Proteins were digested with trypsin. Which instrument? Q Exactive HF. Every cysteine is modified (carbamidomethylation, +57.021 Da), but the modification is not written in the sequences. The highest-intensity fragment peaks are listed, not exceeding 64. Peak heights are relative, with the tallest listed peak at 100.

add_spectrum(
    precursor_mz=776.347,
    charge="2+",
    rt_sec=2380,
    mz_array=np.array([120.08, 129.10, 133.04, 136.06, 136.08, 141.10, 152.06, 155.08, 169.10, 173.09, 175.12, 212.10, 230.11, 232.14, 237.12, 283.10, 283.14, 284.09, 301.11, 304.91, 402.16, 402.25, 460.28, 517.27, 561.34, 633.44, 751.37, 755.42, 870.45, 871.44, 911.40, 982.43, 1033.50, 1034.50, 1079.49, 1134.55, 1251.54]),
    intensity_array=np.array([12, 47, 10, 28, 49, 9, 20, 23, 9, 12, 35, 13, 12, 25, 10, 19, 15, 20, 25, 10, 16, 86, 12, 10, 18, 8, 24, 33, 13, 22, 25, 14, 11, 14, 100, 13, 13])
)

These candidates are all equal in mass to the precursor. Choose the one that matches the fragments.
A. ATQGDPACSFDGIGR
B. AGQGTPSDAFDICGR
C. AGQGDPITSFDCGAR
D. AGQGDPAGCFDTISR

Option A. In terms of matched b and y ions, the counts are 10 for A, 2 for B, 1 for C and 1 for D.

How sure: firm, 99%
Matched peaks: y1 (175.12), y2 (232.14), y4 (402.25), y5 (517.27), y7 (751.37), y8 (911.40), y9 (982.43), y10 (1079.49), y12 (1251.54), b2 (173.09), b2-H2O (155.08), b3-H2O (283.14), internal-PA-CO (141.10), internal-PA (169.10), internal-TQ-H2O (212.10), internal-TQ (230.11), internal-QGD (301.11), internal-TQGD (402.16), imm(F) (120.08), imm(C(cam)) (133.04)